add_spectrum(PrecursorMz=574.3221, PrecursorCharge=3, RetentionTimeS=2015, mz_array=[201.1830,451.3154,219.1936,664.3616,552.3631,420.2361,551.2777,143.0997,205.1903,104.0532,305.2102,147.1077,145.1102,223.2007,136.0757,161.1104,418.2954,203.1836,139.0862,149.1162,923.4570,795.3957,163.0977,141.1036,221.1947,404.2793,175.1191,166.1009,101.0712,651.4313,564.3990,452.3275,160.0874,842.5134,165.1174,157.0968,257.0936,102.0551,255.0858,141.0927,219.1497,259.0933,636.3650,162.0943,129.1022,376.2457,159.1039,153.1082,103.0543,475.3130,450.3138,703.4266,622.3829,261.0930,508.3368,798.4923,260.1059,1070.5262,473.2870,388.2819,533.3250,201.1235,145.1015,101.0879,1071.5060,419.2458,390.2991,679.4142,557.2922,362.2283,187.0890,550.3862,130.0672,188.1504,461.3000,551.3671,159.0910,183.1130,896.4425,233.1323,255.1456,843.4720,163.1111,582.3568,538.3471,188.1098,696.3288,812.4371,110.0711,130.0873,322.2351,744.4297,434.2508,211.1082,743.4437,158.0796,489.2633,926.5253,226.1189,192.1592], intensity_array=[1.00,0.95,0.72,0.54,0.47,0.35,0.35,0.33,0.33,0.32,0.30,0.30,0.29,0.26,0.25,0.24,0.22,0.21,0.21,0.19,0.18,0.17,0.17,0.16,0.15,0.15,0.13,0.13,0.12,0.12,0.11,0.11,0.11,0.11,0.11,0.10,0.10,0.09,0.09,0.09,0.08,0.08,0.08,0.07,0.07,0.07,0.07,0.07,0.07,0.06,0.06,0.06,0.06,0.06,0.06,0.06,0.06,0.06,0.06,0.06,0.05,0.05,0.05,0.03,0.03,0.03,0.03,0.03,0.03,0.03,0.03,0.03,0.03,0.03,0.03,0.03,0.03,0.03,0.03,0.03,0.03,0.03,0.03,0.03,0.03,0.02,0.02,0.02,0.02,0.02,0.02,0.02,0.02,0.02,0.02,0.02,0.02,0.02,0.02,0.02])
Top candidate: (itraq8)-DMLMQFVTK(itraq8) (near certain, 99%)
Mods: an iTRAQ 8-plex tag on the N-terminus and an iTRAQ 8-plex tag on K9; Chemical formula: C63[13C]14H129N17[15N]2O20S2; Mass error: -4.0 ppm; Share of listed intensity explained: 32%; Bonds covered: 8 of 8; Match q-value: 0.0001; Residues whose order the peaks leave open: none
Identified fragments:
101.0712 → immonium Q
104.0532 → immonium M
305.2102 → whole tag
420.2361 → b1
451.3154 → y1
551.2777 → b2
552.3631 → y2
636.3650 → a3
651.4313 → y3
664.3616 → b3
795.3957 → b4
798.4923 → y4
923.4570 → b5
1070.5262 → b6

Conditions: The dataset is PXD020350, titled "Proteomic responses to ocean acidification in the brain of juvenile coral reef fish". This one is from Acanthochromis polyacanthus. Conditions of this sample: material: whole brain; time: juvenile, 5 weeks old; extract: protein, tryptic peptides, SCX fractionated; mixed channels: control and elevated CO2 (short-term, long-term, inter-generational) for sensitive and tolerant parental phenotypes. For digestion, trypsin was used. Recorded on Q Exactive HF.